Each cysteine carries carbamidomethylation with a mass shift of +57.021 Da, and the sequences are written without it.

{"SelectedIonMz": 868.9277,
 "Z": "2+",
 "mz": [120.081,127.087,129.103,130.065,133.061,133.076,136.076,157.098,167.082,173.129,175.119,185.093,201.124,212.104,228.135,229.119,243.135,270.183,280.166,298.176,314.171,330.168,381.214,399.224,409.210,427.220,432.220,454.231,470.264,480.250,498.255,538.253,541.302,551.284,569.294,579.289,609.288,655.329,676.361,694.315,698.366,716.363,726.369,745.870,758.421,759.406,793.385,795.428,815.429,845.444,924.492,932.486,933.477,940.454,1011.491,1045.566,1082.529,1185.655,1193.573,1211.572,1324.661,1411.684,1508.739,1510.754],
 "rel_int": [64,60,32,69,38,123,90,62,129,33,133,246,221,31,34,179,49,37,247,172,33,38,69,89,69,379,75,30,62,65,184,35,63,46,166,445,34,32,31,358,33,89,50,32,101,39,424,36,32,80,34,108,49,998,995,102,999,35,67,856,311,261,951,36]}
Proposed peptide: VEPSLEAAFVDFGAER (confidence 0.99)
Mods: none; Chemical formula: C78H117N19O26; Explained intensity: 80%; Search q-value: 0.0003
Fragment annotation:
imm F 120.081
int(PS-CO) 157.098
int(PS-H2O) 167.082
y1 175.119
int(PS) 185.093
a2 201.124
b2 229.119
int(LE) 243.135
a3 298.176
int(LEA) 314.171
int(SLE) 330.168
int(EPSL) 427.220
y4 432.220
int(PSLEA) 498.255
int(PSLEAA) 569.294
y5 579.289
b6 655.329
y6 694.315
b7 726.369
y14-H2O++ 745.870
y7 793.385
y8 940.454
y9 1011.491
y10 1082.529
y11 1211.572
y12 1324.661
y13 1411.684
y14 1508.739

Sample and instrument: The sample was taken from Pseudomonas aeruginosa BWHPSA046. Conditions of this sample: strain: PAO1; material: total cell lysate; extract: streptavidin enrichment of desthiobiotin-clicked proteins. Digestion enzyme: trypsin. Instrument of acquisition: Q Exactive Plus. Fragment m/z values are singly charged equivalents where a charge could be assigned, and as recorded otherwise.